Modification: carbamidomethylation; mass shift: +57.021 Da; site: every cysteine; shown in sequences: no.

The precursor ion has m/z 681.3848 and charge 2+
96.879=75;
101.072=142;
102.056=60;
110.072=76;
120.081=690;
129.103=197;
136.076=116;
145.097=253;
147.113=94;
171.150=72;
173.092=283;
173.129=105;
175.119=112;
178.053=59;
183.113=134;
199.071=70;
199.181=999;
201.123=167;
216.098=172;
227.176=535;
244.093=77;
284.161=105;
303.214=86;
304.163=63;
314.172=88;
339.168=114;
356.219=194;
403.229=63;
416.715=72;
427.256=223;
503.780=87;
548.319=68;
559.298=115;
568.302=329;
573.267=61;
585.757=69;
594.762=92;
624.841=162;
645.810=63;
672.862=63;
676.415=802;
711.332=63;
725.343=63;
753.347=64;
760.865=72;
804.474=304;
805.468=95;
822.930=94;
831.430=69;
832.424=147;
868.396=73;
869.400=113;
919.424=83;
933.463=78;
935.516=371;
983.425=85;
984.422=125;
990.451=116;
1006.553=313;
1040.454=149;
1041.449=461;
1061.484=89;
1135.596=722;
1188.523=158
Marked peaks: 147.113 [y1 +K] | 303.214 [y2 +R] | 676.415 [y5 +PYL] | 804.474 [y6 +Q] | 935.516 [y7 +M] | 1006.553 [y8 +A] | 503.780 [y8++] | 1135.596 [y9 +E] | 568.302 [y9++] | 624.841 [y10++ +I] | 227.176 [b2 +LI] | 356.219 [b3 +E] | 427.256 [b4 +A] | 129.103 [y1-H2O] | 559.298 [y9-H2O++] | 199.181 [a2] | 314.172 [internal-IEA] | 101.072 [Imm-Q] | 102.056 [Imm-E] | 136.076 [Imm-Y]
Best hit: LIEAMQPYLRK
ID confidence: confident, 99%
Modifications: none
Chemical formula: C62H104N16O16S
Theoretical neutral mass: 1360.7537 Da
Precursor mass error: +1.0 ppm
Share of listed intensity explained: 52%
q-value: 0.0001
Order taken from the database: P7-L9

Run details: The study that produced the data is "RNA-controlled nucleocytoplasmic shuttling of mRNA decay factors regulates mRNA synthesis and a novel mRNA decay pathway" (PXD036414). The sample under study is from Saccharomyces cerevisiae. Sample details: treatment: anti-FLAG pull-down (bait Xrn1-FLAG); extract: SDS-PAGE in-gel tryptic digest. Cleaved with trypsin. Acquisition details: instrument Q Exactive, fragmentation HCD.